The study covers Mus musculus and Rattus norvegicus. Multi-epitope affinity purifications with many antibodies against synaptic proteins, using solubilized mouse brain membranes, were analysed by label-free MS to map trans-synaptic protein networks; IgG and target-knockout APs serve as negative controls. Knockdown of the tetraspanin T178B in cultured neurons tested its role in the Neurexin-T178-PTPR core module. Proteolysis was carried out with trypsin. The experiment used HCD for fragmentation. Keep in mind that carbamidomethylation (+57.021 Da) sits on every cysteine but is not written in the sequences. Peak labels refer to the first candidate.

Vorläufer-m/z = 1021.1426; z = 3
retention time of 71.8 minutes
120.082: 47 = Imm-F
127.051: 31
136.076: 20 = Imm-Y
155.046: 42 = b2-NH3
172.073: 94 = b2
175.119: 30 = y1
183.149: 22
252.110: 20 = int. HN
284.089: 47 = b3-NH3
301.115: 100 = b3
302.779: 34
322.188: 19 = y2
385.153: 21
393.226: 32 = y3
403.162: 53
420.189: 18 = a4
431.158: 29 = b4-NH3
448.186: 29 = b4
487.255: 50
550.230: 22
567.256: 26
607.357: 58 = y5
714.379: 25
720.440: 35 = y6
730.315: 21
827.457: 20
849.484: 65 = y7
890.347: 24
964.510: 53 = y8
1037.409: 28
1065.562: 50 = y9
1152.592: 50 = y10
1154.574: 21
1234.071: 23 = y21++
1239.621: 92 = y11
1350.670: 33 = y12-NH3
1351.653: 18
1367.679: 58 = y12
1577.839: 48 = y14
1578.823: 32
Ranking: {"GNEFFCYDLSHNPIQSSTDEITLAFR": "near certain, 99%"}
Mods: only the fixed ones
Molecular formula: C135H197N35O45S
Cleavages seen: 16 of 25
Observed mass: 3060.406 Da
Order not shown by the fragments: G1-N2, C6-N12, P13-I14, T22-L23